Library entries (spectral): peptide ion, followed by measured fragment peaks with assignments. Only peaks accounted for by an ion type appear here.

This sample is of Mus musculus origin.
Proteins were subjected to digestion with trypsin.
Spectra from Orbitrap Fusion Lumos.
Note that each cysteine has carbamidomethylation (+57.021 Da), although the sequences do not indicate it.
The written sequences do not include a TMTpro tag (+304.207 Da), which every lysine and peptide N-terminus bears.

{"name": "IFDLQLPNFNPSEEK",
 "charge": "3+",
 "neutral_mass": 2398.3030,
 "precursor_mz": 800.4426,
 "peaks": [[120.080, 104, "immonium F"], [157.097, 28, "internal PS-CO"], [167.081, 80, "internal PS-H2O"], [184.108, 59, "internal PN-CO"], [185.092, 32, "internal PS"], [212.102, 329, "internal PN"], [234.123, 22, "internal NF-CO"], [242.149, 28, "internal LQ"], [262.118, 44, "internal NF"], [305.214, 144, "cleaved tag"], [325.186, 18, "internal LPN"], [359.171, 131, "internal PNF"], [390.303, 108, "a1+"], [418.298, 320, "b1+"], [451.319, 333, "y1+"], [473.214, 110, "internal PNFN"], [562.351, 34, "y2-H2O+"], [565.366, 129, "b2+"], [580.362, 195, "y2+"], [680.393, 1000, "b3+"], [691.393, 52, "y3-H2O+"], [709.404, 130, "y3+"], [765.480, 45, "a4+"], [793.476, 408, "b4+"], [796.436, 176, "y4+"], [875.476, 45, "y5-H2O+"], [893.487, 603, "y5+"], [893.542, 80, "a5+"], [921.534, 819, "b5+"], [990.507, 17, "y6-NH3+"], [1006.624, 58, "a6+"], [1007.531, 73, "y6+"], [1034.618, 265, "b6+"], [1154.597, 28, "y7+"], [1348.667, 18, "y9-NH3+"], [1365.694, 47, "y9+"]]}
Probability correct: 99%

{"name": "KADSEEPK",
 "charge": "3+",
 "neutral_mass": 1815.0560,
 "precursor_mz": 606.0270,
 "peaks": [[305.213, 331, "cleaved tag"], [369.260, 87, "b1++"], [451.318, 354, "y1+"], [462.293, 300, "b3++"], [505.808, 70, "b4++"], [548.371, 1000, "y2+"], [634.851, 162, "b6++"], [677.414, 103, "y3+"], [737.515, 85, "b1+"], [893.487, 280, "y5+"], [923.578, 104, "b3+"], [1008.513, 73, "y6+"], [1079.553, 205, "y7+"], [1240.697, 74, "a6+"], [1268.693, 174, "b6+"]]}
Probability correct: 99%

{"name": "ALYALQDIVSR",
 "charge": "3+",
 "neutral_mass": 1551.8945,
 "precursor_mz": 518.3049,
 "peaks": [[136.076, 362, "immonium Y"], [158.092, 50, "y1-NH3+"], [175.119, 179, "y1+"], [201.123, 52, "internal DI-CO"], [229.118, 50, "internal DI"], [244.093, 74, "internal QD"], [245.124, 86, "y2-NH3+"], [262.151, 125, "y2+"], [305.214, 213, "cleaved tag"], [348.256, 65, "a1+"], [350.193, 90, "y6-H2O++"], [357.177, 106, "internal LQD"], [361.219, 175, "y3+"], [376.251, 402, "b1+"], [461.340, 69, "a2+"], [474.303, 377, "y4+"], [489.333, 1000, "b2+"], [589.330, 506, "y5+"], [624.404, 133, "a3+"], [652.399, 921, "b3+"], [695.440, 61, "a4+"], [699.380, 63, "y6-H2O+"], [700.362, 229, "y6-NH3+"], [717.388, 523, "y6+"], [723.435, 756, "b4+"], [830.472, 180, "y7+"], [836.519, 69, "b5+"], [901.509, 90, "y8+"]]}
Probability correct: 99%

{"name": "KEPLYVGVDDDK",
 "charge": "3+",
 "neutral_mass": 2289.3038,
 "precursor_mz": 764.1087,
 "peaks": [[136.075, 218, "immonium Y"], [305.214, 709, "cleaved tag"], [433.783, 502, "b2++"], [451.319, 1000, "y1+"], [482.309, 129, "b3++"], [566.346, 298, "y2+"], [681.374, 158, "y3+"], [698.426, 156, "b7++"], [737.517, 260, "b1+"], [796.399, 266, "y4+"], [862.986, 115, "b10++"], [866.558, 143, "b2+"], [952.490, 487, "y6+"], [1051.554, 235, "y7+"], [1424.750, 207, "y10+"]]}
Probability correct: 99%

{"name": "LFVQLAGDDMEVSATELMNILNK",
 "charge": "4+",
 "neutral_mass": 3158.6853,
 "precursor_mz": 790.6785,
 "peaks": [[120.080, 83, "immonium F"], [185.128, 21, "internal LA"], [200.139, 28, "internal VQ-CO"], [228.134, 43, "internal VQ"], [231.097, 26, "internal TE"], [242.149, 19, "internal QL"], [244.092, 29, "internal AGD"], [246.090, 30, "internal MN"], [261.090, 41, "internal ME"], [288.082, 43, "internal GDD"], [305.214, 90, "cleaved tag"], [344.181, 27, "internal TEL"], [359.119, 69, "internal AGDD"], [359.174, 32, "internal LMN"], [376.116, 28, "internal DME"], [389.166, 21, "internal SATE"], [390.303, 38, "a1+"], [418.298, 224, "b1+"], [451.319, 268, "y1+"], [537.372, 33, "a2+"], [548.336, 42, "y2-NH3+"], [565.364, 1000, "b2+"], [636.439, 43, "a3+"], [661.421, 45, "y3-NH3+"], [664.434, 593, "b3+"], [678.446, 420, "y3+"], [764.497, 44, "a4+"], [792.492, 881, "b4+"], [888.547, 48, "b5-NH3+"], [905.575, 432, "b5+"], [976.613, 175, "b6+"], [1033.633, 33, "b7+"], [1036.611, 77, "y6+"], [1149.687, 34, "y7+"], [1245.678, 19, "b9-H2O+"], [1263.686, 91, "b9+"], [1523.768, 30, "b11+"]]}
Probability correct: 99%

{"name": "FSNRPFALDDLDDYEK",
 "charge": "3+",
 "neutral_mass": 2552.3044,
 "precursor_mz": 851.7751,
 "peaks": [[120.080, 282, "immonium F"], [136.075, 400, "immonium Y"], [217.133, 164, "internal PF-CO"], [245.128, 99, "internal PF"], [305.214, 546, "cleaved tag"], [316.165, 92, "internal PFA"], [344.145, 100, "internal LDD"], [405.229, 161, "b4++"], [451.319, 1000, "y1+"], [452.282, 296, "b1+"], [539.313, 98, "b2+"], [580.361, 330, "y2+"], [659.301, 91, "internal PFALDD"], [743.424, 246, "y3+"], [792.431, 391, "b4-NH3+"], [858.451, 125, "y4+"], [889.485, 200, "b5-NH3+"], [973.477, 88, "y5+"], [1036.555, 142, "b6-NH3+"], [1086.561, 160, "y6+"], [1352.726, 659, "b9+"], [1467.753, 734, "b10+"], [1695.861, 344, "b12+"], [1810.889, 869, "b13+"]]}
Probability correct: 99%